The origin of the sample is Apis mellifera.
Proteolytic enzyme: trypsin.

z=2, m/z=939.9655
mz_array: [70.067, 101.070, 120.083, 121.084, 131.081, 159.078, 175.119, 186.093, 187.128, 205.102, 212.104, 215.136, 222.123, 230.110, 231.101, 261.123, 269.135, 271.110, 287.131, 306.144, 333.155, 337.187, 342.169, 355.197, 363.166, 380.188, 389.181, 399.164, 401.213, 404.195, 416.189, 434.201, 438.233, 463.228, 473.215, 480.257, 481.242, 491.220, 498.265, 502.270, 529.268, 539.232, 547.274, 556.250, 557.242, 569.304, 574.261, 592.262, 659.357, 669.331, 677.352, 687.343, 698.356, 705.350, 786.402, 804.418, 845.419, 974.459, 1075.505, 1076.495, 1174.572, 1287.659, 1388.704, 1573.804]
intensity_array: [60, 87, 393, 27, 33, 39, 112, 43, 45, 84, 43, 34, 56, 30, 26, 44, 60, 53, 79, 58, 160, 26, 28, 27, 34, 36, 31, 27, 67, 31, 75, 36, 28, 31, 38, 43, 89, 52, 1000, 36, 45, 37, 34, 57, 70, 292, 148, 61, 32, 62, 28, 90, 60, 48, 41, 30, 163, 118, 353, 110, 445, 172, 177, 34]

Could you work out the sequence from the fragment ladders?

The precursor at m/z 939.9655, charge 2+, has a neutral mass of 1877.916 Da.

y ions, from the C-terminus, starting at water plus a proton (19.018):
y1 175.119: +156.101 = R
y3 401.213: +226.094 = a mass that would fit E + P
y4 498.265: +97.052 = P
y5 569.304: +71.039 = A
y6 698.356: +129.052 = E
y7 845.419: +147.063 = F
y8 974.459: +129.040 = E
y9 1075.505: +101.046 = T
y10 1174.572: +99.067 = V
y11 1287.659: +113.087 = L/I
y12 1388.704: +101.045 = T
y14 1573.804: +185.100 = a mass that would fit A + N, or G + K, or G + Q
Last y -> MH+ (whole peptide): 305.12 = a gap that this step does not resolve

b series, read from the N-terminus, beginning at a proton (1.007):
b2 159.078: +158.071 = a mass that would fit A + S, or G + T
b3 306.144: +147.066 = F
b4 363.166: +57.022 = G
b5 491.220: +128.054 = Q
b6 592.262: +101.042 = T
b7 705.350: +113.088 = L/I
b8 804.418: +99.068 = V

What the steps support is (158.071 Da)FGQTLVTEFEAP(226.094 Da)R; they leave the rest open. Any L could be I.

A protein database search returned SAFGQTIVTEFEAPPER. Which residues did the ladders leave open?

Gap 158.071 -> SA (158.069)
Gap 226.094 -> PE (226.095)
Its calculated mass is 1877.916 Da, and the precursor gives 1877.916.

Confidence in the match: near certain
Peak assignments:
- y1, 175.12
- y3, 401.21
- y4, 498.27
- y5, 569.30
- y6, 698.36
- y7, 845.42
- y8, 974.46
- y9, 1075.51
- y10, 1174.57
- y11, 1287.66
- y12, 1388.70
- y14, 1573.80
- b2, 159.08
- b3, 306.14
- b4, 363.17
- b5, 491.22
- b6, 592.26
- b7, 705.35
- b8, 804.42
- y2-17, 287.13
- y4-18, 480.26
- y4-17, 481.24
- b5-18, 473.22
- b6-18, 574.26
- b7-18, 687.34
- b8-18, 786.40
- a2, 131.08
- a5, 463.23
- a7, 677.35
- int. QT-18, 212.10
- int. TI, 215.14
- int. QT, 230.11
- int. TE, 231.10
- int. FGQ, 333.16
- int. AFGQ, 404.20
- int. FGQT, 434.20
- P immonium, 70.07
- Q immonium, 101.07
- F immonium, 120.08
- y9 13C, 1076.50